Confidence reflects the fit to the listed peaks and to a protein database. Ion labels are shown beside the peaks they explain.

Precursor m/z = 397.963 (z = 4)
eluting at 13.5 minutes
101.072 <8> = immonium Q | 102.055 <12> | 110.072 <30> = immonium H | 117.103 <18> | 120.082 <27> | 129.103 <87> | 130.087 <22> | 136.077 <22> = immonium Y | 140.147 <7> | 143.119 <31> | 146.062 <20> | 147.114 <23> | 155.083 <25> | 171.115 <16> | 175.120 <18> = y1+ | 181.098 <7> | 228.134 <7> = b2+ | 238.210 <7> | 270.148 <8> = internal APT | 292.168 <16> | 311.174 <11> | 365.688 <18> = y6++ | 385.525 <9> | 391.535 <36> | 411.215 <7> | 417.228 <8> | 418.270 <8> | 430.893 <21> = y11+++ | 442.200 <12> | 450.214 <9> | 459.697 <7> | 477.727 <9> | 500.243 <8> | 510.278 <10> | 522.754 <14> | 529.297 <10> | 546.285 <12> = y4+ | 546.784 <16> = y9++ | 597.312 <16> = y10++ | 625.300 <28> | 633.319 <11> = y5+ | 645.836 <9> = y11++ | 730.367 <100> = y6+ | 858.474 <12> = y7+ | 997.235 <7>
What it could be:
1) VQAPTAYKPSYAHR (99%)
Modifications: none | Calculated mass: 1587.8158 Da | Matched intensity: 38% | Taxon: Saccharomyces cerevisiae | Measured neutral mass: 1587.823 Da | Order taken from the database: V1-Q2, A6-Y7, Y11-H13

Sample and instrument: Source species: Saccharomyces cerevisiae. Sample details: material: mitochondria; genotype: fmp40 deletion; method: Orbitrap Exploris 480, DDA positive mode. Proteins were cut into peptides with trypsin. The fragments were produced by HCD.